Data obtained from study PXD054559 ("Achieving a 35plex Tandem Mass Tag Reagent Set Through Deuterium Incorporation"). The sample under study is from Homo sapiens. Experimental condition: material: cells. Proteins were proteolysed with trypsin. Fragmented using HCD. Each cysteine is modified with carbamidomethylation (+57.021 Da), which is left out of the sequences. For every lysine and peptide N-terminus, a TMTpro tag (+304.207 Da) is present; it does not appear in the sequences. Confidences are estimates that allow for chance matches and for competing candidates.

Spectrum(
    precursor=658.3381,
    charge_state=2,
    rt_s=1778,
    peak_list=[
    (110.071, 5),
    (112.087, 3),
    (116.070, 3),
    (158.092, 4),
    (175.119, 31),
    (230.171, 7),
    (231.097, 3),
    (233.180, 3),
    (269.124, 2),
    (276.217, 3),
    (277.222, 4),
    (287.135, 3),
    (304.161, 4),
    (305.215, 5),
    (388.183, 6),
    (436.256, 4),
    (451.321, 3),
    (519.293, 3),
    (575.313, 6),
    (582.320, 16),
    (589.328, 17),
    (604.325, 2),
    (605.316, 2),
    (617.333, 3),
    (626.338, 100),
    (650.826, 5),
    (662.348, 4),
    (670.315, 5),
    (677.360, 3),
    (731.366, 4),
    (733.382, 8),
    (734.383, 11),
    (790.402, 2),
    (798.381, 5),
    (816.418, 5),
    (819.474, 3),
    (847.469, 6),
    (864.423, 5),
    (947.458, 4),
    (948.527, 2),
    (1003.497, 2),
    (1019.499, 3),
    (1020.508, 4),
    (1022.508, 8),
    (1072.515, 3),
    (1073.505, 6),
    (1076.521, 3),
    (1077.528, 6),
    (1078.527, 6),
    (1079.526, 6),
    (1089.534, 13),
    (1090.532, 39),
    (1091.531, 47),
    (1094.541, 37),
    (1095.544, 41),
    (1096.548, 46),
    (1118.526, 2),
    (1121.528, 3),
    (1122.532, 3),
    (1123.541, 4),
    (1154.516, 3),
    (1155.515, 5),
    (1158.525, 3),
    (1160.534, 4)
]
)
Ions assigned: {"112.087": "imm(R-NH3)", "158.092": "y1-NH3", "175.119": "y1", "287.135": "y2-NH3", "304.161": "y2", "305.215": "intact tag", "388.183": "y3-NH3", "519.293": "b2-CH4SO", "575.313": "y5", "626.338": "a3", "662.348": "y6", "677.360": "b4-CH4SO", "733.382": "y7", "734.383": "b5-CH4SO", "798.381": "b5", "847.469": "b6-CH4SO", "864.423": "y8", "1123.541": "b8-H2O"}
Possible identities:
- M[Oxidation]MASGLTER - 70%
- MM[Oxidation]ASGLTER - 25%
These differ only in where the modification sits.
From protein: ATP-binding cassette sub-family F member 2 (ABCF2, Q9UG63) | Residues: 366-374 | Observed mass: 1314.662 Da